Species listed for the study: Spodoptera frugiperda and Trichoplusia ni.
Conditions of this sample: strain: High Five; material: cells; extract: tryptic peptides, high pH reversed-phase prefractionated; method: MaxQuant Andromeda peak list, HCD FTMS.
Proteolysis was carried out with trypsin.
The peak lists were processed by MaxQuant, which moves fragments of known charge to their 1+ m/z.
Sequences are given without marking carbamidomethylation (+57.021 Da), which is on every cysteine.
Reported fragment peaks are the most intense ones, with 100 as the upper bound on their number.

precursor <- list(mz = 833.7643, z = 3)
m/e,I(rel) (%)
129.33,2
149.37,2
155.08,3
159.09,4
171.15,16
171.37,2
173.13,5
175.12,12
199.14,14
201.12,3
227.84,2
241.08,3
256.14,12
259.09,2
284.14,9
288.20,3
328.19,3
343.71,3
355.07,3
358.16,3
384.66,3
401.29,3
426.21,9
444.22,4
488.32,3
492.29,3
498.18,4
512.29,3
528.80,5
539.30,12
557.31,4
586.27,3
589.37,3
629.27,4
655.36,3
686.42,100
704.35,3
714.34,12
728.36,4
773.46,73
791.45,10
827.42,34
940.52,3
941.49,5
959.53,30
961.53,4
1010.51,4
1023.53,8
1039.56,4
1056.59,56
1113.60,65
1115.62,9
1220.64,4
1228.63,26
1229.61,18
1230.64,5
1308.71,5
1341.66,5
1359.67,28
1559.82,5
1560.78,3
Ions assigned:
- 155.08: int GP
- 159.09: W immonium
- 171.15: a2
- 173.13: int TV-CO
- 175.12: y1
- 199.14: b2
- 201.12: int TV
- 241.08: int EE-H2O
- 256.14: int PW-CO
- 259.09: int EE
- 284.14: int PW
- 288.20: y2
- 328.19: b3
- 343.71: y6²⁺
- 358.16: int VEE
- 401.29: y3
- 488.32: y4
- 528.80: y9²⁺
- 557.31: y10²⁺
- 586.27: b5
- 589.37: y5
- 686.42: y6
- 714.34: b6
- 773.46: y7
- 827.42: b7
- 959.53: y8
- 1023.53: b9-H2O
- 1039.56: y9-NH3
- 1056.59: y9
- 1113.60: y10
- 1228.63: y11
- 1341.66: y12-H2O
- 1359.67: y12
Possible identities:
1) VVEEEQLITVMDGPWSPTSLIR | 0.99
Monoisotopic mass: 2498.2727 Da
Mass error: -0.6 ppm
Cleavages seen: 17 of 21
Measured neutral mass: 2498.271 Da
Order not shown by the fragments: I8-V10